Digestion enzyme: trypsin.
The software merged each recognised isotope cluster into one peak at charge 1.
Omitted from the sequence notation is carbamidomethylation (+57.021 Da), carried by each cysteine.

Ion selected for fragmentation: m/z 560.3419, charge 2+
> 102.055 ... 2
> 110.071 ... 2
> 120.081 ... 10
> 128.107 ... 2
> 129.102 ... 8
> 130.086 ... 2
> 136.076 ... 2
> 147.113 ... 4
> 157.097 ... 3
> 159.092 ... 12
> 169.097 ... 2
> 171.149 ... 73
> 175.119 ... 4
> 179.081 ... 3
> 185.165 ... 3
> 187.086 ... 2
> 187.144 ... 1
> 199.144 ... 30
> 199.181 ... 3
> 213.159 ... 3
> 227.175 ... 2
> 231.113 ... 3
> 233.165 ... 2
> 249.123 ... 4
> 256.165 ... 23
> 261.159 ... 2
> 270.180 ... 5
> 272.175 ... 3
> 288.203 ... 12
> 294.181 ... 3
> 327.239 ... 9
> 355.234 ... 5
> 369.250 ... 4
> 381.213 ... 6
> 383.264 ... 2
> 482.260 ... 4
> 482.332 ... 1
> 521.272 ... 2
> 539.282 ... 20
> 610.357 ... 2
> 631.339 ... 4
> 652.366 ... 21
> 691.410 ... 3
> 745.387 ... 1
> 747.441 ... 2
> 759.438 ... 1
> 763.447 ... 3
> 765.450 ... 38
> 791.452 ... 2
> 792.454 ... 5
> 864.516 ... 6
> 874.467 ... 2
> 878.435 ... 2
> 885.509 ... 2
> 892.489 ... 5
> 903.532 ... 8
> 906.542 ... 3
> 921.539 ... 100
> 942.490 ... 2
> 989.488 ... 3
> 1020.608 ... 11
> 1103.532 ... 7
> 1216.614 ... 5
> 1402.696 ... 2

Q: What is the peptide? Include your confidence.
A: VVGVLLGTSFK [confident]

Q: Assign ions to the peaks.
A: 921.54 is y9; 171.15 is a2; 765.45 is y7; 199.14 is b2; 256.17 is b3; 652.37 is y6; 539.28 is y5; 1020.61 is y10; 120.08 is imm F; 327.24 is a4; 129.10 is y1-18; 903.53 is y9-18; 864.52 is y8; 381.21 is y3; 270.18 is internal-GVL; 355.23 is b4; 369.25 is internal-VGVL; 482.26 is y4; 147.11 is y1; 213.16 is internal-VL; 185.17 is internal-VL-28; 199.18 is internal-LL-28; 294.18 is y2; 157.10 is internal-VG; 747.44 is y7-18; 227.18 is internal-LL; 130.09 is y1-17; 383.26 is internal-GVLL; 521.27 is y5-18

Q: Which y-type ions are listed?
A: y1, y2, y3, y4, y5, y6, y7, y8, y9 and y10.

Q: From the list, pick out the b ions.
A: b2, b3 and b4.